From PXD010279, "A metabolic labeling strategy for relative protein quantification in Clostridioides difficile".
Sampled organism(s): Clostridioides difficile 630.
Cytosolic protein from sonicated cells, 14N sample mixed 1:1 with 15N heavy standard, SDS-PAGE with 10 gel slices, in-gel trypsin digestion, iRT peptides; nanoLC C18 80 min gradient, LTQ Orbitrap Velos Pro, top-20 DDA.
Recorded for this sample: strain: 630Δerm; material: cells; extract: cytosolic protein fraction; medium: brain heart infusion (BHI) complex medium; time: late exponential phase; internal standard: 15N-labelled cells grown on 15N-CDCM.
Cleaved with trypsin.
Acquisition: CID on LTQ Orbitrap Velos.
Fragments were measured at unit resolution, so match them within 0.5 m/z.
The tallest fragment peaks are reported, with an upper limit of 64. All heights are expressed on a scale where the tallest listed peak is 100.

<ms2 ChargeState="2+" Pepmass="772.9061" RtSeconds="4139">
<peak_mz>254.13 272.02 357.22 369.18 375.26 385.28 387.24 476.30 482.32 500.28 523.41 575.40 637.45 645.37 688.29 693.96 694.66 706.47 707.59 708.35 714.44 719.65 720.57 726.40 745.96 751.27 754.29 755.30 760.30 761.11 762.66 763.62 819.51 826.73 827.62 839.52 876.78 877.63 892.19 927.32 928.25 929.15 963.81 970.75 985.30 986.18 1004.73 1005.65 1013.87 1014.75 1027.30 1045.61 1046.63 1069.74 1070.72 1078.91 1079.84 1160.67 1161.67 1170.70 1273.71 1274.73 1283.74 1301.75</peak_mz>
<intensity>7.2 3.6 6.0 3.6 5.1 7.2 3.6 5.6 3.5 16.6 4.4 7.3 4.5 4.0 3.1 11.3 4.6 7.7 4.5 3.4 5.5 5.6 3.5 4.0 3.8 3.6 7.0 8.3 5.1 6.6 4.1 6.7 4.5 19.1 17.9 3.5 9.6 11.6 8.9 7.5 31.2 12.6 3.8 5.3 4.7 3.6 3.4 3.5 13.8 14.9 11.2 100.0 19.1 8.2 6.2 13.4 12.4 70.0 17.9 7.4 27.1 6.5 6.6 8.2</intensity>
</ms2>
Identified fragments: 375.26: y3, 385.28: b4, 476.30: y4, 482.32: b5-18, 500.28: b5, 523.41: y9(2+), 575.40: y5, 637.45: y11(2+), 693.96: y12(2+), 706.47: y6, 707.59: y6 M+1, 726.40: b7, 819.51: y7, 839.52: b8, 1045.61: y9, 1046.63: y9 M+1, 1069.74: b10, 1070.72: b10 M+1, 1160.67: y10, 1161.67: y10 M+1, 1170.70: b11, 1273.71: y11, 1274.73: y11 M+1, 1283.74: b12-18, 1301.75: b12
Best candidate: ASIIDPELMVTMPK
Posterior probability: 99%
Modified residues: none
Calculated mass: 1543.7990 Da
Intensity explained: 54%
Observed mass: 1543.798 Da
Residues the ladder does not order: A1-S2, P6-E7, P13-K14